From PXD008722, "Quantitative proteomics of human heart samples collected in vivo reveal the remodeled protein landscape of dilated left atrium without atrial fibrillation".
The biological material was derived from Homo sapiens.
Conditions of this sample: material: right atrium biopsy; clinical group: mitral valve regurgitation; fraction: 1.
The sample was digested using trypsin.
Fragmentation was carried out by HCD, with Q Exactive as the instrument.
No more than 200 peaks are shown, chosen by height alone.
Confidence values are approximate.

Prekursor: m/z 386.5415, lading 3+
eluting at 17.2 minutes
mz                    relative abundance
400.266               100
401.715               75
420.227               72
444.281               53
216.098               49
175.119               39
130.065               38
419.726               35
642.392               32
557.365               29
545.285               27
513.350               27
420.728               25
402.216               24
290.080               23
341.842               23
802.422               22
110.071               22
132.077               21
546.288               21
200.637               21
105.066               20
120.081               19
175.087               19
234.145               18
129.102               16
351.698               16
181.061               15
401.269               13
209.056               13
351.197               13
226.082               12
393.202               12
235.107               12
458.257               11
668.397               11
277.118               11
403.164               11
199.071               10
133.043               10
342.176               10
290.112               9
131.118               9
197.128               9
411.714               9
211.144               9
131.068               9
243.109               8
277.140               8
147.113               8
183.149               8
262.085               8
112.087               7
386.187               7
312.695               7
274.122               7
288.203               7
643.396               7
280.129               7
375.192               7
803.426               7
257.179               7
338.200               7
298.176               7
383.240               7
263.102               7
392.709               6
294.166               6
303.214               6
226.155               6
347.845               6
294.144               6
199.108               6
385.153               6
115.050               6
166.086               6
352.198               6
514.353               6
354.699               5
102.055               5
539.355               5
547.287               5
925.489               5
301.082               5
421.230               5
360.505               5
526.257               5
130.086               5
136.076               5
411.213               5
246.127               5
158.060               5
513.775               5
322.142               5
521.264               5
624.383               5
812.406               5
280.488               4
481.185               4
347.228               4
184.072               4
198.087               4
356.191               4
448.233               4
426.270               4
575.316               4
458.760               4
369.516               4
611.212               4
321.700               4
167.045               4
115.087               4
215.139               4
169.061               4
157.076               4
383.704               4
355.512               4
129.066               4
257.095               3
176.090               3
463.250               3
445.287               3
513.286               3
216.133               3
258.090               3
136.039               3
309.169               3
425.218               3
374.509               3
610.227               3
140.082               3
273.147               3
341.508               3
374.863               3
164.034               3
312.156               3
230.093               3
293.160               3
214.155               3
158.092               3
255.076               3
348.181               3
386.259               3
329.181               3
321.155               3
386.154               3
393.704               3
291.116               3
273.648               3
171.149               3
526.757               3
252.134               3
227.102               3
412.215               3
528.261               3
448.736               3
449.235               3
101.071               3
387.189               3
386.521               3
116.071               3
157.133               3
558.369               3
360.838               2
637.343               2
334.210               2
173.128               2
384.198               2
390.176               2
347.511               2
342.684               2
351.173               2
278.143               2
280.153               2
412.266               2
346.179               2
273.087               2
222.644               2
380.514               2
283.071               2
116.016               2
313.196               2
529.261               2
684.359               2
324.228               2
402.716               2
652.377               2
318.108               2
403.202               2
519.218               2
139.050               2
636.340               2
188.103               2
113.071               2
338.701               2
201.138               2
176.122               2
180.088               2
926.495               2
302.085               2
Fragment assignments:
ion	m/z
imm(Q)	101.071
imm(E)	102.055
imm(R-17)	112.087
imm(C(cam))	133.043
y1-17	158.092
y1	175.119
y1 isotope	176.122
y3^2	200.637
y3^2 isotope	201.138
b2-17	226.082
b2	243.109
y4^2	257.179
y2	303.214
y5-18^2	312.695
y5-18^2 isotope	313.196
y5^2	321.700
b3	356.191
y3-17	383.240
int LC[Carbamidomethyl]E-18	385.153
int LC[Carbamidomethyl]E-18 isotope	386.154
y6-18^2	392.709
y6-17^2	393.202
y6-17^2 isotope	393.704
y3	400.266
y3 isotope	401.269
y6^2	401.715
y6^2 isotope	402.216
y6^2 2nd isotope	402.716
int LC[Carbamidomethyl]E	403.164
y7^2	458.257
y7^2 isotope	458.760
y8-18^2	513.286
y4	513.350
y8-17^2	513.775
y4 isotope	514.353
y5-18	624.383
y5	642.392
y5 isotope	643.396
y6	802.422
y6 isotope	803.426
Peptide matches: {"NQLC[Carbamidomethyl]EIPKR": "99%"}
PTMs: carbamidomethylation on C4 | Calculated mass: 1156.6023 Da | Intensity explained: 31% | Backbone bonds with an ion: 7 of 8 | Protein: Leucine-rich repeat-containing protein 40 (LRRC40, Q9H9A6) | Location: 435-443 | Observed mass: 1156.603 Da | Stretches of unproven order: N1-Q2